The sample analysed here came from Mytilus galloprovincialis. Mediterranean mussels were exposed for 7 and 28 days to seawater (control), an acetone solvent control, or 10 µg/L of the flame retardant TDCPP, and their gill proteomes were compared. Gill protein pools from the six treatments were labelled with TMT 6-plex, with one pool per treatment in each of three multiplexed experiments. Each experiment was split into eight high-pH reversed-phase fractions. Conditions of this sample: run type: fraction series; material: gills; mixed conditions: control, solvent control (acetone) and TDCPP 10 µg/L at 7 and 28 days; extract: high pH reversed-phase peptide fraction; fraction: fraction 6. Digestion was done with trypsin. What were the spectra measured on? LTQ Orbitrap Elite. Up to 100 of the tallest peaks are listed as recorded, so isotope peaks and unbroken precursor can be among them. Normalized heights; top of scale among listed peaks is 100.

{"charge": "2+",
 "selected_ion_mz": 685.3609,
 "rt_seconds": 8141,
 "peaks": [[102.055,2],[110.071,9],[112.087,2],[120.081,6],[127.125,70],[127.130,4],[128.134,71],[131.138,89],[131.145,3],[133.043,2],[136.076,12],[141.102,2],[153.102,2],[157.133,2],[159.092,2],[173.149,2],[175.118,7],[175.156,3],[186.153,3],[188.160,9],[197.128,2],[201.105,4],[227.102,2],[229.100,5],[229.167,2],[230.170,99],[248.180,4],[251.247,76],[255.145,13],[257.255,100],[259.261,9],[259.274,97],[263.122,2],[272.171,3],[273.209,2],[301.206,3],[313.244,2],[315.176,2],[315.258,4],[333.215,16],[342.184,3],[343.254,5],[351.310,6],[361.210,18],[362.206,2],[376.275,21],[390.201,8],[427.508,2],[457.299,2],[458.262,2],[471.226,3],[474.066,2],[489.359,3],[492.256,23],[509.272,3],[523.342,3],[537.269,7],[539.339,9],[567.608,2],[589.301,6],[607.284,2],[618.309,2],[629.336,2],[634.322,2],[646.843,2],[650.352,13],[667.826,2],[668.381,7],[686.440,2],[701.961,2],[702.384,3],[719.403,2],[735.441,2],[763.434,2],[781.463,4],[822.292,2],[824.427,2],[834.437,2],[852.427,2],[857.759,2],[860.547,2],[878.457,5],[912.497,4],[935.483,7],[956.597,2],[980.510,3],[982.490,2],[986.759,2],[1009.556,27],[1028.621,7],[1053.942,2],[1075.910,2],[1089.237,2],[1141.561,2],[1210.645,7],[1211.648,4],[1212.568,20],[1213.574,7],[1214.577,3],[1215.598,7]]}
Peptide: (tmt)-C(cam)FLIDGYPR 90%
Modified residues: a TMT 6/10/11-plex tag on the N-terminus and carbamidomethylation on C1 | Chemical formula: C60[13C]4H97N14[15N]O16S | Organism: Mytilus galloprovincialis | Neutral mass: 1368.707 Da | Order not shown by the fragments: none
Ion assignments: immonium R-NH3 (112.087), immonium F (120.081), reporter (127.125), reporter (127.130), reporter (128.134), reporter (131.138), reporter (131.145), immonium C(cam) (133.043), immonium Y (136.076), y1 (175.118), whole tag (230.170), y2-NH3 (255.145), y2 (272.171), a1 (362.206), b1 (390.201), y4 (492.256), a2 (509.272), b2 (537.269), y5 (607.284), b3 (650.352), a4 (735.441), b4 (763.434), b5 (878.457), b6 (935.483), y8 (980.510)